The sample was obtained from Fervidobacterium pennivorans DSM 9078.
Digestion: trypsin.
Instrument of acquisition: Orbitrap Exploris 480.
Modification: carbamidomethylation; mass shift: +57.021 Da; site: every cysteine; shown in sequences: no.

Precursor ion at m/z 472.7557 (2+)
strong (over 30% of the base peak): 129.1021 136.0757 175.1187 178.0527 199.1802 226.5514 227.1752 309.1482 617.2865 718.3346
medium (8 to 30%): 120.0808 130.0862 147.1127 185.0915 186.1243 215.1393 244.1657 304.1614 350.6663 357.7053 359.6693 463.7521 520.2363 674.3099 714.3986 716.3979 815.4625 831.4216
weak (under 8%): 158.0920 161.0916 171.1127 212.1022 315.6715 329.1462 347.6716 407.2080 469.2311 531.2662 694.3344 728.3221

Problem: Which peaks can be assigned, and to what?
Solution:
| m/z | ion |
|---|---|
| 158.09 | y1-NH3 |
| 175.12 | y1 |
| 185.09 | internal PS |
| 199.18 | a2 |
| 215.14 | internal LT |
| 227.18 | b2 |
| 304.16 | y2 |
| 309.15 | y5 2+ |
| 350.67 | y6-H2O 2+ |
| 359.67 | y6 2+ |
| 407.21 | y7-H2O 2+ |
| 463.75 | precursor-H2O 2+ |
| 520.24 | y4 |
| 617.29 | y5 |
| 718.33 | y6 |
| 831.42 | y7 |

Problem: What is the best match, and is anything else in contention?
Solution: LLTPSEER, probability 99%

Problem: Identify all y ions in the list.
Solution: y1, y2, y4, y5, y6 and y7.